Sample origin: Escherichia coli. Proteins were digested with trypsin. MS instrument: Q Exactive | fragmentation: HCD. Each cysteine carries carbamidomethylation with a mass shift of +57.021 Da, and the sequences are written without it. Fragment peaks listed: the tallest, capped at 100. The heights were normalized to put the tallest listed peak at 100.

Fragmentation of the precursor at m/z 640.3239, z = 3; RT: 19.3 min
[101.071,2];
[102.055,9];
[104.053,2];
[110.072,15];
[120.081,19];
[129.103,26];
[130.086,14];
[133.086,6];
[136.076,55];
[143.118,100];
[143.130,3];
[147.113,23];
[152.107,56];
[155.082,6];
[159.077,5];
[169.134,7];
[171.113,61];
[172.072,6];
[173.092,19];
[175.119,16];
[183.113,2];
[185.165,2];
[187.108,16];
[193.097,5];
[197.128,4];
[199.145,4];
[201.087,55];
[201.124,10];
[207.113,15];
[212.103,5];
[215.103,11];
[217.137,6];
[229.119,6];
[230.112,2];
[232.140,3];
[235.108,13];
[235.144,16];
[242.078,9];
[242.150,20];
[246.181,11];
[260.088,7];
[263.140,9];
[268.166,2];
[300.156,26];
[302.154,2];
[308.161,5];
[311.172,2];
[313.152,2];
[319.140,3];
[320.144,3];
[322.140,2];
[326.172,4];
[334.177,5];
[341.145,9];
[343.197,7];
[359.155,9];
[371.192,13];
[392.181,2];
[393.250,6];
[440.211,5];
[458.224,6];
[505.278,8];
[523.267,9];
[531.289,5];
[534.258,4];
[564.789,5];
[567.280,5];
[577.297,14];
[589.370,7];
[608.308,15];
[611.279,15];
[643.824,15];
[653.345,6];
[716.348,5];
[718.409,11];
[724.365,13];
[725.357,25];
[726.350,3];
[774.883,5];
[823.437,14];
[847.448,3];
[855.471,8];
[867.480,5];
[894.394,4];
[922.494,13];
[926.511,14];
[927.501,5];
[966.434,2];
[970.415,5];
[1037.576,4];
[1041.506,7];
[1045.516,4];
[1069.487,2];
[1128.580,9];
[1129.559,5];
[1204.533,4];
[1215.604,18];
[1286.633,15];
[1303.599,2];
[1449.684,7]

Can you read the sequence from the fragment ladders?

From precursor m/z 640.3239 and charge 3+, the neutral mass comes to 1917.950 Da.

y fragments, read from the C-terminus, starting with one water and one proton (19.018):
y1 147.113: +128.095 = K
y2 246.181: +99.068 = V
y3 393.250: +147.069 = F
y? 589.370: +196.120 = a gap (could be P + V, in either order)
y? 718.409: +129.039 = E
y? 855.471: +137.062 = H
y? 926.511: +71.040 = A
y? 1128.580: +202.069 = a gap (could be A + M, or D + S, in either order)
y? 1215.604: +87.024 = S
y? 1286.633: +71.029 = A
y? 1449.684: +163.051 = Y
Remainder from the last y ion to MH+: 469.27 = unidentified residues

b ladder as read from the N-terminus, with a proton (1.007) as the base:
b2 171.113: +170.106 = a gap (could be A + V, or G + L/I, in either order)
b3 242.150: +71.037 = A
b4 371.192: +129.042 = E

Given the precursor mass, the b ion at 371.192 and the y ion at 1449.684 break bonds that are 99.09 apart: V

These singly charged ions give only part of the sequence: [170.106]AEVYAS[202.069]AHE[196.120]FVK.

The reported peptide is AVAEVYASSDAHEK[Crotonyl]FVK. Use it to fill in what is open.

The gap of 170.106 is AV, calculated 170.106.
The gap of 202.069 is SD, calculated 202.059.
The gap of 196.120 is K[Crotonyl], calculated 196.121.
Calculated mass 1917.947 Da; observed 1917.950 Da.

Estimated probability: 99%
Peak assignments:
| m/z | ion |
|---|---|
| 102.055 | imm(E) |
| 110.072 | imm(H) |
| 120.081 | imm(F) |
| 129.103 | y(1)-H2O |
| 130.086 | y(1)-NH3 |
| 136.076 | imm(Y) |
| 143.118 | a(2) |
| 147.113 | y(1) |
| 159.077 | internal AS |
| 171.113 | b(2) |
| 173.092 | internal AE-CO |
| 197.128 | y(3)^2 |
| 201.087 | internal AE |
| 201.124 | internal EV-CO |
| 207.113 | internal YA-CO |
| 229.119 | internal EV |
| 235.108 | internal YA |
| 235.144 | internal VY-CO |
| 242.150 | b(3) |
| 246.181 | y(2) |
| 263.140 | internal VY |
| 300.156 | internal VAE |
| 308.161 | internal EK[Crotonyl]-H2O |
| 322.140 | internal YAS |
| 326.172 | internal EK[Crotonyl] |
| 334.177 | internal VYA |
| 343.197 | a(4) |
| 371.192 | b(4) |
| 392.181 | internal EVY |
| 393.250 | y(3) |
| 564.789 | y(9)^2 |
| 589.370 | y(4) |
| 608.308 | y(10)^2 |
| 643.824 | y(11)^2 |
| 716.348 | y(12)-H2O^2 |
| 718.409 | y(5) |
| 725.357 | y(12)^2 |
| 774.883 | y(13)^2 |
| 855.471 | y(6) |
| 926.511 | y(7) |
| 1128.580 | y(9) |
| 1215.604 | y(10) |
| 1286.633 | y(11) |
| 1449.684 | y(12) |